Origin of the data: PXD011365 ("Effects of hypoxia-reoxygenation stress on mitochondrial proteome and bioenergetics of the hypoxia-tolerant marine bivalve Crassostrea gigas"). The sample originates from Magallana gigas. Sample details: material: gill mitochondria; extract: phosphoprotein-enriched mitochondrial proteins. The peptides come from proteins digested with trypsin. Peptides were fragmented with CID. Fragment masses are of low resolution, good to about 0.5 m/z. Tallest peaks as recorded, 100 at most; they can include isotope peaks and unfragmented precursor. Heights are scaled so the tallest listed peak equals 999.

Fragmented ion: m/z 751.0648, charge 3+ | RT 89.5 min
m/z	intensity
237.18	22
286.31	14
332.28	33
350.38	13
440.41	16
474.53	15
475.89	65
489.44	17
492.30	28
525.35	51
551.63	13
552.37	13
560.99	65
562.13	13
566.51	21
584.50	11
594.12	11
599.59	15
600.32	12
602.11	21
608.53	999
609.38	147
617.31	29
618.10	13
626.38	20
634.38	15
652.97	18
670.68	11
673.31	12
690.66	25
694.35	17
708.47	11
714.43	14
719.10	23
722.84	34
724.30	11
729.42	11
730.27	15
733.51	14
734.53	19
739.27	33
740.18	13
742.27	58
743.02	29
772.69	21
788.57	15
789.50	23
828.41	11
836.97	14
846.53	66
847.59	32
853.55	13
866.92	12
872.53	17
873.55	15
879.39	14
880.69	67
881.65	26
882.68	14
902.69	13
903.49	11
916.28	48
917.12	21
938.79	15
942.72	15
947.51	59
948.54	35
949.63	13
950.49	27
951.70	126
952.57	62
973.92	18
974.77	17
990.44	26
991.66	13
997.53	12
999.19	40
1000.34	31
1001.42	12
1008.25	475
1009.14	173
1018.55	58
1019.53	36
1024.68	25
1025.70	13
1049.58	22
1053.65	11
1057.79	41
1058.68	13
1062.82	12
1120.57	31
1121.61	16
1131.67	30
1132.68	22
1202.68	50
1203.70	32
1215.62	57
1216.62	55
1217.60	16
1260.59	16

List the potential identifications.
HVIAASEGNAVAIATGYHLATGK (99%)

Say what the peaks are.
b13-H2O 2+	608.53
y21 2+	1008.25
y20 2+	951.70
y18 2+	880.69
y8	846.53
b12 2+	560.99
b10 2+	475.89
y9	947.51
y10	1018.55
b13-H2O	1215.62
b13-H2O 13C	1216.62
b11 2+	525.35
y12	1202.68
y19 2+	916.28
y22 2+	1057.79
y10 13C	1019.53
y9 13C	948.54
b3-H2O	332.28
y12 13C	1203.70
y8 13C	847.59
b12	1120.57
y11	1131.67
b13 2+	617.31
b5	492.30
b10	950.49
b21 2+	1024.68
y7	789.50
b11	1049.58
b2	237.18
y11 13C	1132.68
y12 2+	602.11
y11 2+	566.51
y6	626.38
b12 13C	1121.61